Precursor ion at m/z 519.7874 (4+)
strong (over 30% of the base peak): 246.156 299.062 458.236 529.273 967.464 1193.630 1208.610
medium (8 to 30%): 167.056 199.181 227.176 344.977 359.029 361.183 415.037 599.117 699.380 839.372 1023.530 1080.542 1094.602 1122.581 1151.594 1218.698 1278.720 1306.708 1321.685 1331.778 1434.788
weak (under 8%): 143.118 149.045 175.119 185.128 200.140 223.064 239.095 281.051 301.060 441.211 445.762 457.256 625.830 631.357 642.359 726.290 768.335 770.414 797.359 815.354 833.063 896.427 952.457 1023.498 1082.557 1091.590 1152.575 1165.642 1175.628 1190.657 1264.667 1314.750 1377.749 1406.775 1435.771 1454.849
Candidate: IIKIDDHMGVALAGLAPDAR
How sure: near certain, 99%
Runners-up: none
Mods: none | Molecular formula: C91H154N26O27S | Monoisotopic mass: 2075.1197 Da | Explained intensity: 50% | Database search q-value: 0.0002 | Organism: Candida albicans
Peak identities: 175.119 y1, 185.128 AL internal, 199.181 a2, 227.176 b2, 246.156 y2, 361.183 y3, 441.211 y4-NH3, 458.236 y4, 529.273 y5, 642.359 y6, 699.380 y7, 770.414 y8, 1023.530 b9, 1165.642 a11, 1175.628 b11-H2O, 1193.630 b11, 1278.720 a12, 1306.708 b12, 1377.749 b13, 1406.775 a14, 1434.788 b14

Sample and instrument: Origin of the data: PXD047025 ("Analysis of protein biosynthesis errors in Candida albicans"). The sample material stems from Candida albicans. Sample conditions: strain: T0; genotype: wild type; material: cells; medium: YPD; time: exponential phase (OD 1.0-1.5). The peptides come from proteins digested with trypsin. Data acquired on Q Exactive.